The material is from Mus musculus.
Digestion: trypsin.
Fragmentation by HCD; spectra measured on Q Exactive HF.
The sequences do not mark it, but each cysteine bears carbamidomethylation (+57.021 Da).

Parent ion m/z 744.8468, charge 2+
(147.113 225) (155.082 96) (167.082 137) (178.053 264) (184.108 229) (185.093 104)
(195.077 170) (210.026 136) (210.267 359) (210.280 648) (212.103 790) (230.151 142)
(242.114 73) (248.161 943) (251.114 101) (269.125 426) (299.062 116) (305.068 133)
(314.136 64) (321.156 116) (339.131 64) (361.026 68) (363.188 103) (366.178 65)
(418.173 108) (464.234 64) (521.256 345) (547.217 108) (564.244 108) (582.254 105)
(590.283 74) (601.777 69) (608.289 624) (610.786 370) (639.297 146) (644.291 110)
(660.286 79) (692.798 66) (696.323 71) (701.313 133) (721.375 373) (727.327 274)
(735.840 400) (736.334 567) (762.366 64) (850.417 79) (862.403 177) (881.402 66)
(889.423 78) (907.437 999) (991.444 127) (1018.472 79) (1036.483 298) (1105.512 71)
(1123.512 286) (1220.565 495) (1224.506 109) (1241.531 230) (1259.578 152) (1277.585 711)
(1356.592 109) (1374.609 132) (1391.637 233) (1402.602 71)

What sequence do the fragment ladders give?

Precursor m/z = 744.8468, charge = 2+, neutral mass = 1487.679 Da.

y series, C-terminal end first, starting from the mass of water plus a proton (19.018):
y1 147.113: +128.095 = K
y2 248.161: +101.048 = T
y3 363.188: +115.027 = D
y4 464.234: +101.046 = T
y5 521.256: +57.022 = G
y6 608.289: +87.033 = S
y7 721.375: +113.086 = L/I
y8 850.417: +129.042 = E
y9 907.437: +57.020 = G
y10 1036.483: +129.046 = E
y11 1123.512: +87.029 = S
y12 1220.565: +97.053 = P
y13 1277.585: +57.020 = G
y14 1391.637: +114.052 = N
Between the last y ion and the whole peptide (MH+): 97.05 = P

b fragments, read from the N-terminus, starting with one proton (1.007):
b2 212.103: +211.096 = a gap, perhaps N + P
b3 269.125: +57.022 = G
b4 366.178: +97.053 = P
b6 582.254: +216.076 = a gap, perhaps D + T, or E + S
b 881.402: +299.148 = a gap, perhaps L/I + W
b 1241.531: +360.129 = residues not identified by this step
Delta (MH+ - H2O - last b): 229.14 = a gap, perhaps K + T

We match the spectrum to PNGPSEGELSGTDTK, calculated mass 1487.674 Da. The mass differences alone cannot distinguish L from I.

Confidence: near certain, 99%
Fragment ions:
147.113 → y1
248.161 → y2
363.188 → y3
464.234 → y4
521.256 → y5
608.289 → y6
721.375 → y7
850.417 → y8
907.437 → y9
1036.483 → y10
1123.512 → y11
1220.565 → y12
610.786 → y12²⁺
1277.585 → y13
639.297 → y13²⁺
1391.637 → y14
696.323 → y14²⁺
212.103 → b2
269.125 → b3
366.178 → b4
582.254 → b6
881.402 → b9
1241.531 → b13
230.151 → y2-H2O
590.283 → y6-H2O
889.423 → y9-H2O
1018.472 → y10-H2O
1105.512 → y11-H2O
601.777 → y12-H2O²⁺
1259.578 → y13-H2O
1374.609 → y14-NH3
195.077 → b2-NH3
251.114 → b3-H2O
564.244 → b6-H2O
1224.506 → b13-NH3
184.108 → a2
735.840 → parent-H2O²⁺
736.334 → parent-NH3²⁺
155.082 → internal GP
167.082 → internal PS-H2O
185.093 → internal PS
242.114 → internal GPS
314.136 → internal PSE